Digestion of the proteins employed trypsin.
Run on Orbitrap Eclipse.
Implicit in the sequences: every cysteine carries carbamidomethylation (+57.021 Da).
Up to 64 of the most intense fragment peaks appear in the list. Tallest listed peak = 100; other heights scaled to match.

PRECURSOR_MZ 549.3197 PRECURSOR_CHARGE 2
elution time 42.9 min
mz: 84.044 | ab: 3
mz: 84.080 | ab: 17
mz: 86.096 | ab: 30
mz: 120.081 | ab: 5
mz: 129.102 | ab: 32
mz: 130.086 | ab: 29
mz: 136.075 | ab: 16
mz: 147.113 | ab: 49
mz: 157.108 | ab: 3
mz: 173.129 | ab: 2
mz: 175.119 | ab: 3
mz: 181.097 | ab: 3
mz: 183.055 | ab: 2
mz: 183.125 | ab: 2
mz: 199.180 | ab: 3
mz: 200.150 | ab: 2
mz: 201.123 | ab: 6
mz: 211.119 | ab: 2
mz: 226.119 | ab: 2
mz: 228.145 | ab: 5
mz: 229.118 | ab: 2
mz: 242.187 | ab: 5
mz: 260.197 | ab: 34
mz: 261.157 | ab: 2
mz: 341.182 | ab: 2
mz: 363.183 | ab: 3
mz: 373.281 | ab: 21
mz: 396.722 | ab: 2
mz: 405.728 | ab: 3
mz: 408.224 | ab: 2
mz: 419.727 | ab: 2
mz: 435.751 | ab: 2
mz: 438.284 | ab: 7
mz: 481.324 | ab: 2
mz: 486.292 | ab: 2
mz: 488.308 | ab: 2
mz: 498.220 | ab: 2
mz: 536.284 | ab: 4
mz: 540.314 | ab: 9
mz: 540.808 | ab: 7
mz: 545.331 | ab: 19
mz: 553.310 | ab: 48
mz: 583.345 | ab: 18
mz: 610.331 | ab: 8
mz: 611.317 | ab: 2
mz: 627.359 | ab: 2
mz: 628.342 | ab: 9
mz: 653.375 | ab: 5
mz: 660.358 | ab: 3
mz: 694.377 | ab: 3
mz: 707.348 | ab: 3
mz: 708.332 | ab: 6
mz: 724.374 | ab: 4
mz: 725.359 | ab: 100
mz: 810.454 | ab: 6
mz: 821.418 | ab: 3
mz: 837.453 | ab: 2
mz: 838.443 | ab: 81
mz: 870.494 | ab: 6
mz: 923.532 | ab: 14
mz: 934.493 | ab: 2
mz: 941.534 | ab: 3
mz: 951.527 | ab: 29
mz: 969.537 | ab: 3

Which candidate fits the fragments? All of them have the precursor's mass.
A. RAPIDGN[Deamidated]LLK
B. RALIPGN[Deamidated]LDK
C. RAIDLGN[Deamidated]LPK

(A)
The counts of b and y ions that match are 18 for A, 6 for B and 6 for C.

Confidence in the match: 99%
Peaks accounted for:
y1	147.113
y2	260.197
y3	373.281
y4	488.308
y5	545.331
y6	660.358
y8	870.494
y8++	435.751
y9	941.534
b2	228.145
b4	438.284
b5	553.310
b6	610.331
b7	725.359
b7++	363.183
b8	838.443
b8++	419.727
b9	951.527
y1-H2O	129.102
y1-NH3	130.086
y2-H2O	242.187
b2-NH3	211.119
b5-NH3	536.284
b7-H2O	707.348
b7-NH3	708.332
b8-NH3	821.418
b9-NH3	934.493
a2	200.150
a9	923.532
precursor-H2O++	540.314
precursor-NH3++	540.808
internal ID-CO	201.123
internal ID	229.118
internal PIDGN[Deamidated]	498.220
K-NH3 immonium	84.080
L/I immonium	86.096